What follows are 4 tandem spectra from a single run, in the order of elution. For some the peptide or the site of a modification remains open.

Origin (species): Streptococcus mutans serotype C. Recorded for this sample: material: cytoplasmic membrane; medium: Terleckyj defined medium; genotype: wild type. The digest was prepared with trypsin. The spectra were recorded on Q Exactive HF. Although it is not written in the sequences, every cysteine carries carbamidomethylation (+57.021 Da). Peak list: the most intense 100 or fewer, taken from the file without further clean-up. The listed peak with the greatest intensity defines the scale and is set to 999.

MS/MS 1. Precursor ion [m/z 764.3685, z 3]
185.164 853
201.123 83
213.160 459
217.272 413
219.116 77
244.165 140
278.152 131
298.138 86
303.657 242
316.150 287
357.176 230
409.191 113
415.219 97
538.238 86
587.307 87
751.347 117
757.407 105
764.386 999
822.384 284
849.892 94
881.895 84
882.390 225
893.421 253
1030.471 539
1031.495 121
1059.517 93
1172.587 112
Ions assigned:
  185.164 a2
  201.123 int. LS
  213.160 b2
  278.152 y2
  298.138 int. LSD-H2O
  316.150 int. LSD
  409.191 y3
  415.219 b4
  538.238 y4
  751.347 y7
  822.384 y8
  881.895 y17++
  882.390 y17++ 13C
  893.421 y9
  1030.471 y10
What it could be: {"VLSDLGVDM(ox)TNVHAAGGVEMMK picked at isotope +1": "probable"}

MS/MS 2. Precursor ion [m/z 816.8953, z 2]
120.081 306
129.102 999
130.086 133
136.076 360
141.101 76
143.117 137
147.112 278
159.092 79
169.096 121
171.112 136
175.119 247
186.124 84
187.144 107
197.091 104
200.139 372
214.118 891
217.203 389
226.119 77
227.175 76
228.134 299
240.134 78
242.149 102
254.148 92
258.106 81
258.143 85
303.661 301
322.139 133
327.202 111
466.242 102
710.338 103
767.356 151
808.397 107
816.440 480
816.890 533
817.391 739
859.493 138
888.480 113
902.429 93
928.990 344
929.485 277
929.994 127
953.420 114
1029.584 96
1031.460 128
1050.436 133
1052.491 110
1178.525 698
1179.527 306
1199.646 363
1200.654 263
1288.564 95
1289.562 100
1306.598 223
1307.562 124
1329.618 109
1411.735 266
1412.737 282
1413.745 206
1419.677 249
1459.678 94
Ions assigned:
  120.081 imm(F)
  129.102 y1-H2O
  130.086 y1-NH3
  147.112 y1
  186.124 a2
  197.091 b2-NH3
  214.118 b2
  258.143 y2-H2O
  327.202 b3
  710.338 y12++
  767.356 y13++
  808.397 parent-NH3++
  816.890 parent++
  817.391 parent++ 13C
  902.429 y8
  953.420 b8
  1031.460 y9
  1052.491 b9
  1178.525 y10
  1179.527 y10 13C
  1288.564 y11-H2O
  1289.562 y11-NH3
  1306.598 y11
  1419.677 y12
What it could be: {"VNLQFEEAVFGTEK with a sodium ion in place of a proton (+21.982 Da) (unlocalised)": "probable"}

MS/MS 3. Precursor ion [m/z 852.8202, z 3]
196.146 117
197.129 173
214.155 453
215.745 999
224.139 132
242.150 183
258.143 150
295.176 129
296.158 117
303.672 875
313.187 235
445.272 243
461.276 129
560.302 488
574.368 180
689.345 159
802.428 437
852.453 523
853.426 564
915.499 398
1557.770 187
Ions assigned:
  214.155 a2
  224.139 b2-H2O
  242.150 b2
  258.143 y2-NH3
  295.176 b3-H2O
  296.158 b3-NH3
  313.187 b3
  445.272 y4
  560.302 y5
  574.368 int. PILHI
  689.345 y6
  802.428 y7
  915.499 y8
What it could be: {"QIAIPILHIAQATAEALLEN(deam)GIQK": "possible", "QIAIPILHIAQATAEAILEN(deam)GIQK": "possible"}
The sequence fits with Ile and with Leu.

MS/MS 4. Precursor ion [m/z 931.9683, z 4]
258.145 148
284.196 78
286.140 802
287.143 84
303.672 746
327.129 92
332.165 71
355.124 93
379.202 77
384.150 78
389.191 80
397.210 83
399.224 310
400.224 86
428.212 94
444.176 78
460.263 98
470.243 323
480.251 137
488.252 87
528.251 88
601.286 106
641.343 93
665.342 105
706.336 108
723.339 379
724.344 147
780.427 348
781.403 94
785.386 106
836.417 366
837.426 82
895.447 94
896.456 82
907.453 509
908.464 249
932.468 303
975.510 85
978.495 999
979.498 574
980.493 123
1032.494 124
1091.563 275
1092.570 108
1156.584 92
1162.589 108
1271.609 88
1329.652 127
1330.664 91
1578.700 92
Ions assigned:
  258.145 a3
  284.196 int. GLI
  286.140 b3
  287.143 b3 13C
  379.202 y3-H2O
  397.210 y3
  399.224 b4
  400.224 b4 13C
  428.212 int. AENL
  641.343 b6
  665.342 y12++
  780.427 y7
  895.447 y8
  896.456 y8 13C
  1156.584 y20++
What it could be: {"DGLILELTMAENLALQTYYKDPLSHN(deam)GVLNYSK": "probable"}